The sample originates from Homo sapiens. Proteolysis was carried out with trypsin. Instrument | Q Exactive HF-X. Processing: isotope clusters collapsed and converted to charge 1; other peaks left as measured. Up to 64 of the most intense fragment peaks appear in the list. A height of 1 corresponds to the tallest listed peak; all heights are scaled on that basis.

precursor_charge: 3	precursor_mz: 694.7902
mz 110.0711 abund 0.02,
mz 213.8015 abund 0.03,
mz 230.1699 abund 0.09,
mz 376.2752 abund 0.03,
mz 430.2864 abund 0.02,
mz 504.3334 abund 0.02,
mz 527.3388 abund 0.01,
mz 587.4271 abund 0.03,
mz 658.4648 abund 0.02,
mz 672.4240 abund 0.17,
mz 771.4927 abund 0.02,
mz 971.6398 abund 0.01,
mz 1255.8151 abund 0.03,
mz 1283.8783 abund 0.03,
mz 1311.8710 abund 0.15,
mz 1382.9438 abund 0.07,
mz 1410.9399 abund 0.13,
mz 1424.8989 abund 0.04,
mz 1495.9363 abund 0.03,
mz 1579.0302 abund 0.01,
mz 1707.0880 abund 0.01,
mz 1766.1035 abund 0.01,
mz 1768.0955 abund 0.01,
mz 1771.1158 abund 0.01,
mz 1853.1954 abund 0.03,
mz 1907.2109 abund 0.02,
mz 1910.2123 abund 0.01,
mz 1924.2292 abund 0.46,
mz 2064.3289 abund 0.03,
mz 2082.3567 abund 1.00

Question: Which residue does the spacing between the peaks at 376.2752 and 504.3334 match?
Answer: The gap is 128.0582, which matches glutamine (Q), residue mass 128.0586.

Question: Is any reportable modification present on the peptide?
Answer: Yes. What should be reported: a TMT 6/10/11-plex tag on the N-terminus, a TMT 6/10/11-plex tag on K1, a TMT 6/10/11-plex tag on K6 and a TMT 6/10/11-plex tag on K11.

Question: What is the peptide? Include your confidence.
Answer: [+229.1629]-K[+229.1629]APAQK[+229.1629]VPAQK[+229.1629] (99%)

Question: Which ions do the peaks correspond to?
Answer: cleaved tag (230.1699) | y(1)+ (376.2752) | y(2)+ (504.3334) | b(1)+ (587.4271) | b(2)+ (658.4648) | y(4)+ (672.4240) | y(5)+ (771.4927) | a(6)+ (1283.8783) | b(6)+ (1311.8710) | a(7)+ (1382.9438) | b(7)+ (1410.9399) | y(9)+ (1424.8989) | y(10)+ (1495.9363) | b(9)+ (1579.0302) | b(10)+ (1707.0880) | precursor+ (2082.3567)

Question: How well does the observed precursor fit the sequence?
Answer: Since the calculated m/z is 694.7905, the error works out to -0.4 ppm.

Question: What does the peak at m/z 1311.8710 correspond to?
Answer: m/z 1311.8710 represents b(6)+, namely the first 6 residues (KAPAQK), charge 1+.